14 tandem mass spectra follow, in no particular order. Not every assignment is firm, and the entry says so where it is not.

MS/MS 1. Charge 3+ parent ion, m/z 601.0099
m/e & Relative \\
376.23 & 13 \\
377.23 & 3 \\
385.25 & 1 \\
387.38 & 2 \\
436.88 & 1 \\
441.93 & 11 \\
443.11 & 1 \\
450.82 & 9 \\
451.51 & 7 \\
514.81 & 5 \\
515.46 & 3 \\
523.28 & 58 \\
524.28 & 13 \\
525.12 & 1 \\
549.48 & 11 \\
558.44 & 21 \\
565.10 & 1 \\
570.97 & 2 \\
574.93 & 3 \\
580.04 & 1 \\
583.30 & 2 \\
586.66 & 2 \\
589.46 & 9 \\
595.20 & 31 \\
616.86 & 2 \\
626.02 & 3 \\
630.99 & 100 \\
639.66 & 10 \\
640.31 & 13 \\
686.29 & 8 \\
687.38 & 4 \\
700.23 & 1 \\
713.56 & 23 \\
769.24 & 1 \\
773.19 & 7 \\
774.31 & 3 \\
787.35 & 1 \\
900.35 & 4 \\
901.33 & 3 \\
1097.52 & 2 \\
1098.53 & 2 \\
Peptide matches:
- (tmt)-EVLESIQSYFK(tmt) | 0.99
Modifications: a TMT 6/10/11-plex tag on the N-terminus and a TMT 6/10/11-plex tag on K11
Elemental formula: C78[13C]8H135N15[15N]2O24
Intensity explained: 86%
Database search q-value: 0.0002
Marked peaks: y1 376.23, y2 523.28, y3 686.29, y4 773.19, y5++ 451.51, b5 787.35, b6 900.35, b6++ 450.82, b7++ 514.81, b8++ 558.44, b9++ 640.31, b8-H2O++ 549.48, b9-H2O++ 630.99, b6-H2O++ or y5-H2O++ 441.93, b10++ or y10-NH3++ 713.56, prec-H2O+++ 595.20, y1 isotope 377.23, y2 isotope 524.28, y3 isotope 687.38, y4 isotope 774.31

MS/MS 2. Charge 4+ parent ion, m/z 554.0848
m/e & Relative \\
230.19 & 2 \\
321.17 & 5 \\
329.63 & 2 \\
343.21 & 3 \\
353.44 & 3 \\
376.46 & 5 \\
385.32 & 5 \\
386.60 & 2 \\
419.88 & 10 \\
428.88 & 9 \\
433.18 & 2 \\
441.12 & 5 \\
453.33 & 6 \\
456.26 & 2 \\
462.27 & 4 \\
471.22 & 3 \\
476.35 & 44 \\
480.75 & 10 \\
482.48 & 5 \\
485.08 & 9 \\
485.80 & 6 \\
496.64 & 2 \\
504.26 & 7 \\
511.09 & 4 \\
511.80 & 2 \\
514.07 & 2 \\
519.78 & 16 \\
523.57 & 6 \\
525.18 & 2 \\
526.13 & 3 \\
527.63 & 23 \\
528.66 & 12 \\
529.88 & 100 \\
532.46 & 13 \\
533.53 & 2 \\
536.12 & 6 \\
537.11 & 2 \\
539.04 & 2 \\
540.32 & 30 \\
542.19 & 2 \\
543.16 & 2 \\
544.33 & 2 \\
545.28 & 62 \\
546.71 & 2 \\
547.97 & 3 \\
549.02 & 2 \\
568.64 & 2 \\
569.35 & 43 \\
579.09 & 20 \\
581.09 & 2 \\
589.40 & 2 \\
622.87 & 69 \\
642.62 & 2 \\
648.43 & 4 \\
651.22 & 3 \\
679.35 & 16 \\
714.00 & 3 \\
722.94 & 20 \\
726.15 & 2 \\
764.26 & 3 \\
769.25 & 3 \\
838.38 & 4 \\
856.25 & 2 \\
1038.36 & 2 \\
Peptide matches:
- (tmt)-IANLQSISVPFGGARPK(tmt) | 0.98
Modifications: a TMT 6/10/11-plex tag on the N-terminus and a TMT 6/10/11-plex tag on K17
Elemental formula: C95[13C]8H171N25[15N]2O26
Intensity explained: 43%
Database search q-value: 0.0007
Marked peaks: y8++ 529.88, y10++ 622.87, y11++ 679.35, y12++ 722.94, b1 343.21, b6++ 428.88, y2-NH3 456.26, b8-H2O++ 519.78, b9-H2O++ 569.35

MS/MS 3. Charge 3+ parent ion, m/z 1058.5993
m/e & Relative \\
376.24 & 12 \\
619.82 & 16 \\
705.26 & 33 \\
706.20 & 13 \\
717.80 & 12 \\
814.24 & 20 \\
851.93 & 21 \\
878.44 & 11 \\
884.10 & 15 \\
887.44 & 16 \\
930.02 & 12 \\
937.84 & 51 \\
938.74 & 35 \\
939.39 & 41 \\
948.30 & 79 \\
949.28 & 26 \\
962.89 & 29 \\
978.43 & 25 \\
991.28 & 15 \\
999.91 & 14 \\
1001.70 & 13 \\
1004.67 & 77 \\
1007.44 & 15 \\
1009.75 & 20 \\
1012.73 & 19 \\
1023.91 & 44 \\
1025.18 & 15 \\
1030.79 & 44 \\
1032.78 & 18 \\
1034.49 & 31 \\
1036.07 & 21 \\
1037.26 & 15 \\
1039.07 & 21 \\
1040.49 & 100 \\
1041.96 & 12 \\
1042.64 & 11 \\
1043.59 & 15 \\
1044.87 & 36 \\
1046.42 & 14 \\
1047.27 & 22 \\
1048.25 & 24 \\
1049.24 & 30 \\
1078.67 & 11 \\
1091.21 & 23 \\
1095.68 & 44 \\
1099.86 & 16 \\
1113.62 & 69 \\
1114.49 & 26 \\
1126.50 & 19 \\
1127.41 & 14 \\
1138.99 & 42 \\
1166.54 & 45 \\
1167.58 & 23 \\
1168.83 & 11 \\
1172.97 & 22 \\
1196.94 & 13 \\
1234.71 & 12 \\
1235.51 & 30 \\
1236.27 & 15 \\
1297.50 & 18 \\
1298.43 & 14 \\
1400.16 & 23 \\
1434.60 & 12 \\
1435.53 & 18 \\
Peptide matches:
- (tmt)-TSSSIPPIILLQFLHMAFPQFAEK(tmt) | 0.90
Modifications: a TMT 6/10/11-plex tag on the N-terminus and a TMT 6/10/11-plex tag on K24
Elemental formula: C145[13C]8H239N31[15N]2O37S
Intensity explained: 44%
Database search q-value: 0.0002
Marked peaks: y1 376.24, y6 948.30, y7 1095.68, y8 1166.54, y9 1297.50, y10 1434.60, y10++ 717.80, y15++ 1025.18, y19++ 1235.51, b5 705.26, b13++ 814.24, b15++ 939.39, b16++ 1004.67, b17++ 1040.49, b18++ 1113.62, b23++ 1400.16, b15-H2O++ 930.02, b5 isotope 706.20, y6 isotope 949.28, y8 isotope 1167.58, y9 isotope 1298.43

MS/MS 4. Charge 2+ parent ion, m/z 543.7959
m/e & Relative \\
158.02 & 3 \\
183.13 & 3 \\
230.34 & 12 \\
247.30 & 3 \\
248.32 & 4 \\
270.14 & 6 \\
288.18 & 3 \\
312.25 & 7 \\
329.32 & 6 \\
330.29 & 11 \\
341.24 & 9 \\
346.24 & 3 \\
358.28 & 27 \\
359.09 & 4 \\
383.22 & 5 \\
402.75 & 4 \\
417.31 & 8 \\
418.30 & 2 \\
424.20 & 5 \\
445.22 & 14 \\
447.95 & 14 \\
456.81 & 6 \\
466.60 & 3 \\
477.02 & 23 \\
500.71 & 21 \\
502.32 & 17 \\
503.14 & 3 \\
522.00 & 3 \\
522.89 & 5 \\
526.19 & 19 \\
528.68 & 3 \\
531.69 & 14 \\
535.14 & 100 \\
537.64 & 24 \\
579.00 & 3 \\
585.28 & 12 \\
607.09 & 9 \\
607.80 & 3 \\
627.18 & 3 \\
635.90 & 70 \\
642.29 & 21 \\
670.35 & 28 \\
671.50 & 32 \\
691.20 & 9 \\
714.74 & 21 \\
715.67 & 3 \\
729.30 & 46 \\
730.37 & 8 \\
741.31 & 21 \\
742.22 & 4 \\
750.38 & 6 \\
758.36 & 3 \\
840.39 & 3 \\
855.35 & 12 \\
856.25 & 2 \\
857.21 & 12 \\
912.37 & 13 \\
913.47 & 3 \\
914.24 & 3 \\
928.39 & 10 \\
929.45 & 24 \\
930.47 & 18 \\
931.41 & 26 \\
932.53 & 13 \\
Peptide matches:
- (tmt)-QSGPAANGR | 0.99
Modifications: a TMT 6/10/11-plex tag on the N-terminus
Elemental formula: C41[13C]4H76N15[15N]O15
Intensity explained: 43%
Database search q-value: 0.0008
Marked peaks: y3 346.24, y6 585.28, y7 642.29, y8 729.30, b1 358.28, b2 445.22, b3 502.32, b5 670.35, b6 741.31, b7 855.35, b8 912.37, y1-NH3 158.02, a1 330.29, a2 or y4 417.31, prec-H2O++ 535.14, b1 isotope 359.09, b3 isotope 503.14, y8 isotope 730.37, b6 isotope 742.22, b7 isotope 856.25, b8 isotope 913.47

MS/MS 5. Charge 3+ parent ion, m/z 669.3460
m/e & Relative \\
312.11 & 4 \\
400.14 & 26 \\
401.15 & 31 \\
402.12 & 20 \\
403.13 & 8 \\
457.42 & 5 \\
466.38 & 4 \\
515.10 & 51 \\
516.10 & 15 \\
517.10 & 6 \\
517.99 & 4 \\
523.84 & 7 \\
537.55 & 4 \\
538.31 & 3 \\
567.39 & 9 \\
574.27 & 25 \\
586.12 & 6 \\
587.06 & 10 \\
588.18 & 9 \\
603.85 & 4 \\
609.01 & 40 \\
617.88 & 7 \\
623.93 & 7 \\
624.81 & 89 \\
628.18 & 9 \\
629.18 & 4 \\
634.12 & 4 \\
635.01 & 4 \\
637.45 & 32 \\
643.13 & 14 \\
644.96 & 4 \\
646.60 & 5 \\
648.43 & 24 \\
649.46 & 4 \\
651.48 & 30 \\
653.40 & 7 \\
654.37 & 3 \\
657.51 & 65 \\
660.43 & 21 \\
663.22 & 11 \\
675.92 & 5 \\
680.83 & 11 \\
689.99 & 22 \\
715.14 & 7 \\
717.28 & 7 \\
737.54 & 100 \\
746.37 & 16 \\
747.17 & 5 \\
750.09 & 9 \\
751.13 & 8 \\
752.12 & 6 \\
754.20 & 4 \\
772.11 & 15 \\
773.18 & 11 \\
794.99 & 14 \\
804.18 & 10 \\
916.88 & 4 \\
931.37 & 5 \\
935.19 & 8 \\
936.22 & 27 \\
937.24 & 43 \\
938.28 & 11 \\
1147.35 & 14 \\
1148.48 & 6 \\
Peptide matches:
- (tmt)-SSLAETLDSTGSLDPQR | 0.90
Modifications: a TMT 6/10/11-plex tag on the N-terminus
Elemental formula: C80[13C]4H141N22[15N]O33
Intensity explained: 42%
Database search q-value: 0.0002
Marked peaks: y3 400.14, y4 515.10, y5 628.18, y6 715.14, y7 772.11, b5 717.28, b7 931.37, b8++ 523.84, b9++ 567.39, b10++ 617.88, b12++ 689.99, b13++ 746.37, b14++ 804.18, y7-H2O 754.20, b10-H2O++ 609.01, b11-H2O++ 637.45, b12-H2O++ 680.83, b13-H2O++ 737.54, b14-H2O++ 794.99, prec-H2O+++ 663.22, y4 isotope 516.10, y5 isotope 629.18

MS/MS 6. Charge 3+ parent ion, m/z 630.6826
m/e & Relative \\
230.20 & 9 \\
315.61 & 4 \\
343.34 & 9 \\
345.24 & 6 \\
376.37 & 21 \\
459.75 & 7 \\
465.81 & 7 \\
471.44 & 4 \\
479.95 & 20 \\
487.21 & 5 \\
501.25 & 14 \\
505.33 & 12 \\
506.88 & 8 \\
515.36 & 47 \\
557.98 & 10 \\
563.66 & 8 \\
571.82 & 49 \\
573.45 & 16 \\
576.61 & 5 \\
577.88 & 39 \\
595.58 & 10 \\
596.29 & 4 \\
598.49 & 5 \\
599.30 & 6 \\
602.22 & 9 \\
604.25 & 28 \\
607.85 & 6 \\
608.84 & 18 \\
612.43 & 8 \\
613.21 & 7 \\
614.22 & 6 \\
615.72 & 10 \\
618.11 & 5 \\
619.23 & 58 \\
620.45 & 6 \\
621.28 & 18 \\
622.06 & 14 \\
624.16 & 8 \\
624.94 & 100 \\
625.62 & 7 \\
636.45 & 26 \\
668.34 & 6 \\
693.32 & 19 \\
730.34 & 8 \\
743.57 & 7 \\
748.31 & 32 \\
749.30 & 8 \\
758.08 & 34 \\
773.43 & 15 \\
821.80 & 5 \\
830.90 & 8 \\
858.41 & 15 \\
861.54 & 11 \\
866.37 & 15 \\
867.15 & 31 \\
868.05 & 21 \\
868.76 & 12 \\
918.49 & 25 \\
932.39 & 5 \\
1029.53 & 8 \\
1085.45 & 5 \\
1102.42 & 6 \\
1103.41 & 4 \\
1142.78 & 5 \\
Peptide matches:
- (tmt)-DRELSQALENEK(tmt) | 0.99
Modifications: a TMT 6/10/11-plex tag on the N-terminus and a TMT 6/10/11-plex tag on K12
Elemental formula: C74[13C]8H138N20[15N]2O28
Intensity explained: 55%
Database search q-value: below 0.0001
Marked peaks: y1 376.37, y2 505.33, y3 619.23, y4 748.31, y5 861.54, y6 932.39, y11++ 773.43, b1 345.24, b2 501.25, b3++ 315.61, b4 743.57, b6++ 479.95, b7 1029.53, b7++ 515.36, b8 1142.78, b8++ 571.82, b9++ 636.45, b10++ 693.32, b11++ 758.08, y2-H2O 487.21, y4-H2O 730.34, b3-H2O 612.43, a3 or y3-NH3 602.22, prec-H2O+++ 624.94, y4 isotope 749.30

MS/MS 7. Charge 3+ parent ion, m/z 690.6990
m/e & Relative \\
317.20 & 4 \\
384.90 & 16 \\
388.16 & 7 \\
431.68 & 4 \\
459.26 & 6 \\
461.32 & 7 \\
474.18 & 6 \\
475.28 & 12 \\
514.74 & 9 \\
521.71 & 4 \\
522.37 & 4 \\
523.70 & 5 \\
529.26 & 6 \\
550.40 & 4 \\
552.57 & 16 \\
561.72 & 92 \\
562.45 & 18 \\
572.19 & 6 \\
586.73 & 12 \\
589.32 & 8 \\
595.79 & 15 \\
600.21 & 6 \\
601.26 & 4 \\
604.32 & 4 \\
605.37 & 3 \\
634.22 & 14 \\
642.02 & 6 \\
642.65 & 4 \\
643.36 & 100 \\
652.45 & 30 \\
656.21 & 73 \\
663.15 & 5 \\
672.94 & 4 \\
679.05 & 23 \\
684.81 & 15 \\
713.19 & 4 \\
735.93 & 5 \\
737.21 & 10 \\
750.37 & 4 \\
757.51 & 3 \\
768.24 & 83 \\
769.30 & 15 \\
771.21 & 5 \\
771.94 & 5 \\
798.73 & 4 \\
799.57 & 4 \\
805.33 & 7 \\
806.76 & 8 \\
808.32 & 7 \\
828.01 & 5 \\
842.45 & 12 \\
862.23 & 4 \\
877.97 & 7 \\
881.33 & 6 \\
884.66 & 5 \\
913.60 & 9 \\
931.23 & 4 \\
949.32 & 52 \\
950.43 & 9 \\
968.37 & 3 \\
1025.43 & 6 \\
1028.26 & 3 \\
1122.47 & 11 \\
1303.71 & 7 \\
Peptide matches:
- (tmt)-EDPAASLDAYAHALLAGR | 0.90
Modifications: a TMT 6/10/11-plex tag on the N-terminus
Elemental formula: C88[13C]4H145N24[15N]O29
Intensity explained: 8%
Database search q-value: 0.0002
Marked peaks: y5 529.26, y7 737.21, y10++ 521.71, y15++ 750.37, b2 474.18, b7 913.60, b9++ 550.40, b12++ 735.93, b14++ 828.01, b15++ 884.66, prec-H2O+++ 684.81

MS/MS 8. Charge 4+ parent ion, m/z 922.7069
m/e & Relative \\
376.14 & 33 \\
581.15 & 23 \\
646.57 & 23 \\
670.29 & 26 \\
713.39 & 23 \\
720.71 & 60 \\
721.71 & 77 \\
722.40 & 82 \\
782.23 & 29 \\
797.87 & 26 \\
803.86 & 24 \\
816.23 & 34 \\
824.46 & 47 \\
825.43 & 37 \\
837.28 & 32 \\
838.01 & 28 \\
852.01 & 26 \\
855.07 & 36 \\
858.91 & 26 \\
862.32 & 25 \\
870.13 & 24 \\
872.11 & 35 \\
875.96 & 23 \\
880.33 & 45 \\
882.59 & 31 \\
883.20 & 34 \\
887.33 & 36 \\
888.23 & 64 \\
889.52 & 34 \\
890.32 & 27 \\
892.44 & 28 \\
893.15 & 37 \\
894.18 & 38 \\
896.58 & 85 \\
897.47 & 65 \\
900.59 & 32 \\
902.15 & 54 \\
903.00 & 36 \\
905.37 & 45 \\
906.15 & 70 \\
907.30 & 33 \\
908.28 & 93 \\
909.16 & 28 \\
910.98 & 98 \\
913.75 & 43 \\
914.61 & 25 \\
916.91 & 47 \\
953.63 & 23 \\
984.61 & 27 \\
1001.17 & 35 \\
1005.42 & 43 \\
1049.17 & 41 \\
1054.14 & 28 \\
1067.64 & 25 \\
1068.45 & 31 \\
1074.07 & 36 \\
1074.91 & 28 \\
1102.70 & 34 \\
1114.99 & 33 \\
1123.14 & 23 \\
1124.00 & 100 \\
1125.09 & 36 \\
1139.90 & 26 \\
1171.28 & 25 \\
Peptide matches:
- (tmt)-NPLDINPSVDFLFDC(cam)GLVGPEDVSTEQDLPR | 0.60
Marked peaks: y19++ 1067.64, b6 896.58, b17++ 1074.07, y20++ or b18++ 1124.00

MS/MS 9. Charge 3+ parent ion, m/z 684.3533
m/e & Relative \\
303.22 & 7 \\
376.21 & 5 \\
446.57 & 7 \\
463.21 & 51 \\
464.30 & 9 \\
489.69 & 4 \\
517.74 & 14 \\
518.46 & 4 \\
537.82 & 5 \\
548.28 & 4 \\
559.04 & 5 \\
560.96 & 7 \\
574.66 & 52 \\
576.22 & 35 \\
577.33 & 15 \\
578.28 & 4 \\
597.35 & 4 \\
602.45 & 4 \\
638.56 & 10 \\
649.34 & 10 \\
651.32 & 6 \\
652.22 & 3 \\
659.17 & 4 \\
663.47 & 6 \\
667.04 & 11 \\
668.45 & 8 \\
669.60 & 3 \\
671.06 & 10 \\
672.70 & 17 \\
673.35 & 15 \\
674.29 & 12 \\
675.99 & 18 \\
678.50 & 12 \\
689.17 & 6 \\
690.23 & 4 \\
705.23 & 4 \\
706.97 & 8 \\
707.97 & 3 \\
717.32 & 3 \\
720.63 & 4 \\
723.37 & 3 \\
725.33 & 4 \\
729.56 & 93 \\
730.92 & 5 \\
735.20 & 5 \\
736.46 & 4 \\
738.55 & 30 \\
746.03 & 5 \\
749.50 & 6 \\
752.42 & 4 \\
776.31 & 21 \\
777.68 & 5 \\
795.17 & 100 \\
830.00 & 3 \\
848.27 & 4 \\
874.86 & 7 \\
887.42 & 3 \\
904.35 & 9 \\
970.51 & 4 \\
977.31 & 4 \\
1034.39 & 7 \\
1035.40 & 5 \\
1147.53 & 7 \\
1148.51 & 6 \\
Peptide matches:
- (tmt)-SAMSEIEGIQSLIC(cam)QR | 0.99
Modifications: a TMT 6/10/11-plex tag on the N-terminus and carbamidomethylation on C14
Elemental formula: C82[13C]4H148N23[15N]O29S2
Intensity explained: 70%
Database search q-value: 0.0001
Marked peaks: y2 303.22, y3 463.21, y4 576.22, y6 776.31, y7 904.35, y9++ 537.82, y10++ 602.45, y12++ 723.37, b8 1034.39, b8++ 517.74, b9 1147.53, b9++ 574.66, b10++ 638.56, b12++ 738.55, b13++ 795.17, b14++ 874.86, y7-NH3 887.42, b5-H2O 717.32, b11-H2O++ 672.70, b12-H2O++ 729.56, prec-H2O+++ 678.50, y3 isotope 464.30, y4 isotope 577.33, b8 isotope 1035.40, b9 isotope 1148.51

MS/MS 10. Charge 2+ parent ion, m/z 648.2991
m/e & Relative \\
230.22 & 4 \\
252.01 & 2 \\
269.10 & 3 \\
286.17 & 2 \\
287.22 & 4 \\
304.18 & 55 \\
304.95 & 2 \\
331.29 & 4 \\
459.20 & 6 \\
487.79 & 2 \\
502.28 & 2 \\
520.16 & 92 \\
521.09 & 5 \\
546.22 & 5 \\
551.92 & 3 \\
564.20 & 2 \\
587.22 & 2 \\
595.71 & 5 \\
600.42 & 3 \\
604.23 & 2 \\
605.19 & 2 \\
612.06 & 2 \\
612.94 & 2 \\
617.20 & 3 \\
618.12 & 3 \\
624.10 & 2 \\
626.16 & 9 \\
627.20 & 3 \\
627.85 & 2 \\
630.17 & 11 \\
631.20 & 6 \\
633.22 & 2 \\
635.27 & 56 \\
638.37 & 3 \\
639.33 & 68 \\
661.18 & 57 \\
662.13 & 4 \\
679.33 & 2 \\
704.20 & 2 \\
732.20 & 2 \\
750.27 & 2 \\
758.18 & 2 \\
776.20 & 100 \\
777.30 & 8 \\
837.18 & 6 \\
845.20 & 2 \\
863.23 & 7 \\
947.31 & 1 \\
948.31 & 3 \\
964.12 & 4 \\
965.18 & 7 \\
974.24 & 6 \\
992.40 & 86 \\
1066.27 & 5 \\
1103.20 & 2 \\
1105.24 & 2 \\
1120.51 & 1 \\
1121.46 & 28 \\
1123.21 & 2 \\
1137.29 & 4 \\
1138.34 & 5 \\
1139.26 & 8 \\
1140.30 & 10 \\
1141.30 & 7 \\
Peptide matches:
- (tmt)-TQSDDSEER | 0.99
Modifications: a TMT 6/10/11-plex tag on the N-terminus
Elemental formula: C47[13C]4H83N14[15N]O24
Intensity explained: 81%
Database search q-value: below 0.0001
Marked peaks: y2 304.18, y4 520.16, y5 635.27, y7 837.18, y8 965.18, b1 331.29, b2 459.20, b3 546.22, b4 661.18, b5 776.20, b6 863.23, b7 992.40, b8 1121.46, y2-H2O 286.17, y5-H2O 617.20, y8-NH3 948.31, b7-H2O 974.24, a4 633.22, prec-H2O++ 639.33, y4 isotope 521.09, b4 isotope 662.13, b5 isotope 777.30

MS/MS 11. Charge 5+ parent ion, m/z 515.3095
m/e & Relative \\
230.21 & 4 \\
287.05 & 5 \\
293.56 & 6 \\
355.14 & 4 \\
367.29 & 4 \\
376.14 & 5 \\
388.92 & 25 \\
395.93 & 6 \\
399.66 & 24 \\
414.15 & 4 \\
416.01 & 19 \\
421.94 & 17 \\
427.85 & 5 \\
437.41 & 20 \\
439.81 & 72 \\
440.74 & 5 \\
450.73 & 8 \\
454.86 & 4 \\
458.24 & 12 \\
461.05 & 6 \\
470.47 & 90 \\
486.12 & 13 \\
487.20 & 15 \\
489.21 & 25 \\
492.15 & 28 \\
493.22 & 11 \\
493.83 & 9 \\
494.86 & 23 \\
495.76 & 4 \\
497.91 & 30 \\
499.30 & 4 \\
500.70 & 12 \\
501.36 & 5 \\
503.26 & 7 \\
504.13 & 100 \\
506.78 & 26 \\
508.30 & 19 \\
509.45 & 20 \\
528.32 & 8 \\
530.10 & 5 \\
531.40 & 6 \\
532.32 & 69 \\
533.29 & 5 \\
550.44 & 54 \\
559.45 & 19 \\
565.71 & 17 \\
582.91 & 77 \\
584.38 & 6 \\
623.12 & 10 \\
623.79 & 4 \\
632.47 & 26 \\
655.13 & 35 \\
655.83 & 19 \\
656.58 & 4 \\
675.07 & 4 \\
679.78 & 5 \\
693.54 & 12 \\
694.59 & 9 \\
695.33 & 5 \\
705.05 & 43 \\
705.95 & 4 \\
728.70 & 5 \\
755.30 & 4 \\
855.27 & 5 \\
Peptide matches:
- (tmt)-K(tmt)AGLAEAPLVTGQPGPGHGK(tmt) | 0.85
Modifications: a TMT 6/10/11-plex tag on the N-terminus, a TMT 6/10/11-plex tag on K1 and a TMT 6/10/11-plex tag on K20
Elemental formula: C107[13C]12H197N28[15N]3O31
Intensity explained: 43%
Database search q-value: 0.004
Marked peaks: y1 376.14, y7++ 439.81, y8++ 504.13, y9++ 532.32, y10++ 582.91, y11++ 632.47, y13+++ 492.15, b7++ 550.44, b10++ 705.05, a1 559.45

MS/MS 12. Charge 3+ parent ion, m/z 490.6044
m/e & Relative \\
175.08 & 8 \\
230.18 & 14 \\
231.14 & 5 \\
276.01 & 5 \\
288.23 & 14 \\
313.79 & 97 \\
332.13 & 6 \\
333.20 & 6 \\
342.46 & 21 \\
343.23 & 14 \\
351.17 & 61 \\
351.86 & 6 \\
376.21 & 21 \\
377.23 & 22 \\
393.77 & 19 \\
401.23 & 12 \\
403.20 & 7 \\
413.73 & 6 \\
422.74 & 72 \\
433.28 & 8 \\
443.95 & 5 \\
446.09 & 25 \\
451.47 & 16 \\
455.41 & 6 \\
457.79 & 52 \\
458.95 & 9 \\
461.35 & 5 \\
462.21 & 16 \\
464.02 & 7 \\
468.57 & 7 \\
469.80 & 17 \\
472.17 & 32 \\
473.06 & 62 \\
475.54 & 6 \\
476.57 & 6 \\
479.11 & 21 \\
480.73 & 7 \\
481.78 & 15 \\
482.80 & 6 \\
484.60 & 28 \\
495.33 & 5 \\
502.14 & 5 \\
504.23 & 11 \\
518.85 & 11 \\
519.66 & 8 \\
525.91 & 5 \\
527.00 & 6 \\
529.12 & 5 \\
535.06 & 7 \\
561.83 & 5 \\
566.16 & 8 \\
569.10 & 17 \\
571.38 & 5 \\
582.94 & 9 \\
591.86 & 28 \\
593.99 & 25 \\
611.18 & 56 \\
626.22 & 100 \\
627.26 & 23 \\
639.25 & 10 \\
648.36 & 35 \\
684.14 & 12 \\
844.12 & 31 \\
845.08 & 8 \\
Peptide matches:
- (tmt)-LPEDC(cam)PQLLR | 0.99
Modifications: a TMT 6/10/11-plex tag on the N-terminus and carbamidomethylation on C5
Elemental formula: C61[13C]4H109N16[15N]O19S
Intensity explained: 46%
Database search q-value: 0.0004
Marked peaks: y1 175.08, y2 288.23, y3 401.23, y4 529.12, y5 626.22, y5++ 313.79, y6++ 393.77, y7++ 451.47, b3 569.10, b4 684.14, b5 844.12, b5++ 422.74, b7++ 535.06, b8++ 591.86, b9++ 648.36, b6-H2O++ 462.21, b9-H2O++ 639.25, prec-H2O+++ 484.60, y5 isotope 627.26, b5 isotope 845.08

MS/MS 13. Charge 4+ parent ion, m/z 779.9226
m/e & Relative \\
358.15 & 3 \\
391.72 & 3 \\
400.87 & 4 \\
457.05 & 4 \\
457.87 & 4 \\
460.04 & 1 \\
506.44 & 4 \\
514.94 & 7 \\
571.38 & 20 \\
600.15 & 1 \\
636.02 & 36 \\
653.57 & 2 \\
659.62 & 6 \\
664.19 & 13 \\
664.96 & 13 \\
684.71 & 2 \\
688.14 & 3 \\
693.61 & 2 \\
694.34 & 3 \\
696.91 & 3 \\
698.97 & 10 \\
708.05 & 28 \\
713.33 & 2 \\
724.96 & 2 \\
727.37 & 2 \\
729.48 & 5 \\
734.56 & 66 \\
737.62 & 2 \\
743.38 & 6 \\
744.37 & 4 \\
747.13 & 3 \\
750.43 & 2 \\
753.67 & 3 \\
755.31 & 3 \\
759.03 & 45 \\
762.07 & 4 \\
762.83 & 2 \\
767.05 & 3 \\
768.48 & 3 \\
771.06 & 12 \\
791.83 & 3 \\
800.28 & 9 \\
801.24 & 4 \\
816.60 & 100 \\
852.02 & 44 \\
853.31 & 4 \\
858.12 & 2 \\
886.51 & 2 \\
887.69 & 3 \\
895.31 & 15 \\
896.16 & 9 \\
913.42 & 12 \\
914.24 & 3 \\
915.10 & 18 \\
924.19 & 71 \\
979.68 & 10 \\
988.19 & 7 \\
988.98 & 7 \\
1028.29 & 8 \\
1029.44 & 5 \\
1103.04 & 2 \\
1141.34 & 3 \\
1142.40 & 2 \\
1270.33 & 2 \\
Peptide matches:
- (tmt)-IQESLIDLEGSADPTATLTAAEERK(tmt) | 0.90
Modifications: a TMT 6/10/11-plex tag on the N-terminus and a TMT 6/10/11-plex tag on K25
Elemental formula: C128[13C]8H228N32[15N]2O48
Intensity explained: 77%
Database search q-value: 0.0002
Marked peaks: y12++ 759.03, y13++ 816.60, y14++ 852.02, y16++ 924.19, b5 800.28, b6 913.42, b7 1028.29, b8 1141.34, b8++ 571.38, b9++ 636.02, b10++ 664.19, b11++ 708.05, b12++ 743.38, y1-H2O 358.15, y16-H2O++ 915.10, b12-H2O++ 734.56, b13-H2O++ 791.83, y15++ or b6-H2O 895.31, y17-H2O++ or y17-NH3++ 979.68, b5 isotope 801.24, b6 isotope 914.24, b7 isotope 1029.44, b8 isotope 1142.40

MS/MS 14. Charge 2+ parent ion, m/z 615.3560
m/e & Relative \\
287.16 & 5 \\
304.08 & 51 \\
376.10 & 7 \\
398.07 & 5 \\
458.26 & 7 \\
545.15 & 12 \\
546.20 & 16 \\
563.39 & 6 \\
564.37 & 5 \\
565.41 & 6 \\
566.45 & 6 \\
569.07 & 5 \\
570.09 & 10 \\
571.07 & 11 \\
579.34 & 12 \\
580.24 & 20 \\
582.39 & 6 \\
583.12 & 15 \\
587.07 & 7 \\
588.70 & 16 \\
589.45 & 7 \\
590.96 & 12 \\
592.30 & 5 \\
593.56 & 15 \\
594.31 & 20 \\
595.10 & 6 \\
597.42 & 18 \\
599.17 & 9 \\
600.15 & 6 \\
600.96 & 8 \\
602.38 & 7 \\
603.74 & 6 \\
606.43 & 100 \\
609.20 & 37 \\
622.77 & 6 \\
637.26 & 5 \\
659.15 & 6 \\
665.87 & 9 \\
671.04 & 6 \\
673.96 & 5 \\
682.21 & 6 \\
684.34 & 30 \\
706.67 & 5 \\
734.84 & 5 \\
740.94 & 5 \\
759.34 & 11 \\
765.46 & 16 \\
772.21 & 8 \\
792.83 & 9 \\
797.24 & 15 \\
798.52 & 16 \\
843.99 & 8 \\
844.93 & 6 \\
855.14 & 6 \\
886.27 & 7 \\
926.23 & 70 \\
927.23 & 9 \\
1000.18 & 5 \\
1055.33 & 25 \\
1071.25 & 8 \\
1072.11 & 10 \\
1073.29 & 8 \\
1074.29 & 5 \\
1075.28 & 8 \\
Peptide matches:
- (tmt)-NNLILEER | 0.99
Modifications: a TMT 6/10/11-plex tag on the N-terminus
Elemental formula: C50[13C]4H93N14[15N]O17
Intensity explained: 42%
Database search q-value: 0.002
Marked peaks: y2 304.08, y4 546.20, y5 659.15, y6 772.21, y7 886.27, b3 571.07, b4 684.34, b5 797.24, b6 926.23, b7 1055.33, prec-H2O++ 606.43, b6 isotope 927.23

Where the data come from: Sample: Mus musculus. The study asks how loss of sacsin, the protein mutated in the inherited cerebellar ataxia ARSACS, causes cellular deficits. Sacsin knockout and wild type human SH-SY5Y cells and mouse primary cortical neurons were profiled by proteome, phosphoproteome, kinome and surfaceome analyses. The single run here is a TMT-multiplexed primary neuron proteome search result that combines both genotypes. The protease here was trypsin. Fragmentation was done with CID. MS2 resolution: low (0.5 m/z tolerance).